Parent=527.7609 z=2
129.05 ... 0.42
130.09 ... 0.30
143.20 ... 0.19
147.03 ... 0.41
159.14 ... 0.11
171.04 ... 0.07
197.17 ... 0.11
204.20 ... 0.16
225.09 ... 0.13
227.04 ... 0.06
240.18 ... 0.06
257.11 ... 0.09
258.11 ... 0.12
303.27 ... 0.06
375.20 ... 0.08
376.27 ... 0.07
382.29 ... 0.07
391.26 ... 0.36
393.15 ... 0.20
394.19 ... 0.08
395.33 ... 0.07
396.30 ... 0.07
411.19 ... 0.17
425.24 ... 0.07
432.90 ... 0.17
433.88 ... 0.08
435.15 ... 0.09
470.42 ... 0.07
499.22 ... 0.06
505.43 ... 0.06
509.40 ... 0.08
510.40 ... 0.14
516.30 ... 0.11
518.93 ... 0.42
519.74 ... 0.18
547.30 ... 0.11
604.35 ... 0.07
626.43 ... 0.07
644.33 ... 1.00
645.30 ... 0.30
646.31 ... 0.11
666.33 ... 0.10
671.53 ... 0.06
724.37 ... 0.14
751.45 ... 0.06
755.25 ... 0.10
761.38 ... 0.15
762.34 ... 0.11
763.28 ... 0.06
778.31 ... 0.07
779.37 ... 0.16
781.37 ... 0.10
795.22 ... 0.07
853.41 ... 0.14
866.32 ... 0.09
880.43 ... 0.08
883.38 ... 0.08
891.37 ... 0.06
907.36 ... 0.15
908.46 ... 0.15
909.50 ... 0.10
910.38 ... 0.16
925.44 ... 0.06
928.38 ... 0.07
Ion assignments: 147.03 y(1) | 547.30 y(5) | 644.33 y(6) | 781.37 y(7) | 391.26 y(7)^2 | 411.19 b(3) | 795.22 b(7) | 129.05 y(1)-H2O | 626.43 y(6)-H2O | 393.15 b(3)-H2O | 880.43 a(8) | 518.93 p-H2O^2 | 394.19 b(3)-H2O M+1 | 645.30 y(6) M+1
Peptide call: WSHPPSCIK, probability 0.99
Explained intensity: 42% | Bond coverage: 5 of 8 | From protein: Complement factor H (CFH, P08603) | Position in protein: 978-986 | Neutral mass: 1053.507 Da | Residues whose order the peaks leave open: W1-S2, P5-C7

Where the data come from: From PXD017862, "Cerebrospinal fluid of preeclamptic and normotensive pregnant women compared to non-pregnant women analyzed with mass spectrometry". The sample comes from Homo sapiens. Sample details: material: cerebrospinal fluid; clinical group: non-pregnant. The protease here was trypsin. The fragmentation method was HCD, and the measurements were made on Orbitrap Fusion Lumos. Fragment tolerance: 0.5 m/z.